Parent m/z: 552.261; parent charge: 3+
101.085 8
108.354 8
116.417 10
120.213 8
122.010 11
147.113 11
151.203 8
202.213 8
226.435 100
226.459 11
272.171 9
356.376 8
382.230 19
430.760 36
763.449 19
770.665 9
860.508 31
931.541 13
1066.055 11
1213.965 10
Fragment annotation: y6 at 763.449, y6(2+) at 382.230, y7 +P at 860.508, y7(2+) at 430.760, y8 +A at 931.541, a1 at 122.010
Peptide: C[Methylthio]SDSDGLAPPQHLIR [tentative]
Observed mass: 1653.761 Da

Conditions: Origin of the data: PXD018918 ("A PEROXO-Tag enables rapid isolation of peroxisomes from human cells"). Organism: Homo sapiens. Recorded for this sample: strain: HEK293T; material: whole-cell lysate; extract: none (whole-cell digest); pool: Control-PEROXO and HA-PEROXO cells combined, high pH fractionated. The peptides come from proteins digested with trypsin. Analysis was carried out on Q Exactive HF-X.